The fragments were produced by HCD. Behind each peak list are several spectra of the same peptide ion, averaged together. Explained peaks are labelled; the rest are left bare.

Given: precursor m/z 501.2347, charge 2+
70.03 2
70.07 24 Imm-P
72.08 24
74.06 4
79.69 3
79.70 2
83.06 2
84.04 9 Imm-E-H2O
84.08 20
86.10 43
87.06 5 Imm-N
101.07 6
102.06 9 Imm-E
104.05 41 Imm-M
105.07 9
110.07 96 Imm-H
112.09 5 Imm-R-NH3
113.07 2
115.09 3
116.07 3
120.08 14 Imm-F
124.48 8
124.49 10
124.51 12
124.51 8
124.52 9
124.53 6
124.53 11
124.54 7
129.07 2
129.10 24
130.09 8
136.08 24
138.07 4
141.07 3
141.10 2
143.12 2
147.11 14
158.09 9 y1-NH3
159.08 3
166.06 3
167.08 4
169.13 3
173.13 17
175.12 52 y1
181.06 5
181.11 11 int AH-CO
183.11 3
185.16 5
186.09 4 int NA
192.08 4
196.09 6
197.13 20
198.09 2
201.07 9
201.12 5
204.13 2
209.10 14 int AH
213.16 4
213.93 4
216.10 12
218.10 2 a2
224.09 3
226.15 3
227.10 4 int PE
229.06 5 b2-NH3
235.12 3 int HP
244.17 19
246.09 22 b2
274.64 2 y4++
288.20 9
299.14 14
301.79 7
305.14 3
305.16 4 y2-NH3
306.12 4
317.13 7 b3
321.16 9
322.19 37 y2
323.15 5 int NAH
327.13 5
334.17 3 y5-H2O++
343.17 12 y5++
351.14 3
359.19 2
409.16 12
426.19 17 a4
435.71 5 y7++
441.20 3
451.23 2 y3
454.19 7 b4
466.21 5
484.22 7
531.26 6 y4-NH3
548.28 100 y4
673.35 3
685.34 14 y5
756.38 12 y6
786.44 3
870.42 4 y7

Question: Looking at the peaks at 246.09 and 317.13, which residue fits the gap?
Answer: The residue matching the gap of 71.04 is alanine (A), residue mass 71.04.

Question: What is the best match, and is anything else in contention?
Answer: MNAHPEFR (99%)

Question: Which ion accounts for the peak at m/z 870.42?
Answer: The annotation at m/z 870.42 is y7, which stands for the last 7 residues (NAHPEFR), charge 1+.